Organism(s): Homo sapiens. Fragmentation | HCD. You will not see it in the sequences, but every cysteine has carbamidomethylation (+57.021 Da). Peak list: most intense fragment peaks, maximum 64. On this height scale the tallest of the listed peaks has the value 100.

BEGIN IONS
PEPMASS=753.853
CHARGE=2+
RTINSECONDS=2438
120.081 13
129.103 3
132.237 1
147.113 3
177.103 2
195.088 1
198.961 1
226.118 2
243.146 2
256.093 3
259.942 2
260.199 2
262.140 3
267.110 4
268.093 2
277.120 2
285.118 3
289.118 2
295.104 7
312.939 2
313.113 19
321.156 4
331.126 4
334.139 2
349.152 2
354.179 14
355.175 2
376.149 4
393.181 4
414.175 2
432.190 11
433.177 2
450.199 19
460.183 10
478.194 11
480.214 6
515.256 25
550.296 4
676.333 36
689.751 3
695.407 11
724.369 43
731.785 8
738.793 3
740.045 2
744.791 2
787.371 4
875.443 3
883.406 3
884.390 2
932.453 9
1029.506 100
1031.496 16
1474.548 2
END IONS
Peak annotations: y1 +K (147.11) | y2 +D (262.14) | y3 +M (393.18) | y4 +S (480.21) | y6 +PV (676.33) | y9 +GAQ (932.45) | y10 +P (1029.51) | y10^2 (515.26) | b4 (331.13) | b5 +F (478.19) | y1-18 (129.10) | y7-17 (787.37) | b3-18 (256.09) | b4-18 (313.11) | b5-18 (460.18) | a5 (450.20) | int QP (226.12) | int GSGF (349.15) | int PGAQ (354.18) | int VSMD (433.18) | int PGAQPV (550.30) | F immonium (120.08)
Candidate: EGSGFPGAQPVSMDK
Assignment confidence: very strong, 99%
Mods: none
Theoretical neutral mass: 1505.6820 Da
Bond coverage: 8 of 14
Protein's organism: Homo sapiens
Observed mass: 1505.691 Da